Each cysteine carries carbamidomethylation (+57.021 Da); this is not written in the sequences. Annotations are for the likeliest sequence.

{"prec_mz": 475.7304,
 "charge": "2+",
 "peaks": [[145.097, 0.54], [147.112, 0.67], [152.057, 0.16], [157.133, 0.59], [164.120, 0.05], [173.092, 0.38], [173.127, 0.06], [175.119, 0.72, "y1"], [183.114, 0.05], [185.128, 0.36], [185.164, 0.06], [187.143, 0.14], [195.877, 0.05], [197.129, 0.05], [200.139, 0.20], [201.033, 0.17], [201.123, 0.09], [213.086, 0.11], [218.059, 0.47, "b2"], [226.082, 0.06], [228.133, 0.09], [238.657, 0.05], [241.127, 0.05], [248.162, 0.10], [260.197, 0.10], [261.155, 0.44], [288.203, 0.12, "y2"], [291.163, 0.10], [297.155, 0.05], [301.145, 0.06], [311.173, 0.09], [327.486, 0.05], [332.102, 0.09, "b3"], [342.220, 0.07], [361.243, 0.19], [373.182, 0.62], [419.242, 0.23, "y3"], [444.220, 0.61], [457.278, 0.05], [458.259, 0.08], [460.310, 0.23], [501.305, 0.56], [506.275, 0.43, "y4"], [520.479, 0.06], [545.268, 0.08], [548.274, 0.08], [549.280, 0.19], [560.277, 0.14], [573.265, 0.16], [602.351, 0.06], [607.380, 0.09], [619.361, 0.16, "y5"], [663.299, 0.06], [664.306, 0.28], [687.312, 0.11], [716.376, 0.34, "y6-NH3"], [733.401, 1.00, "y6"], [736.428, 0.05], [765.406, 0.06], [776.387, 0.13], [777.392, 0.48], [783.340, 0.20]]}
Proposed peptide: GCNLSMLR
Certainty: 99%
Modified residues: only the fixed ones | Molecular formula: C37H67N13O12S2 | Calculated monoisotopic mass: 949.4474 Da | Precursor mass error: -1.2 ppm | Bond coverage: 6 of 7 | Protein's organism: Caenorhabditis elegans

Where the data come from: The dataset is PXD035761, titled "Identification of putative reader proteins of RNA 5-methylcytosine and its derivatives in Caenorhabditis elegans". Material from Caenorhabditis elegans was analysed. Conditions of this sample: material: whole worm lysate, RNA bait pulldown; time: gravid adult; medium: NGM plates with E. coli HB101. Proteins were subjected to digestion with trypsin. The data come from Q Exactive. Fragments with a clear isotope pattern were recalculated as singly charged ions.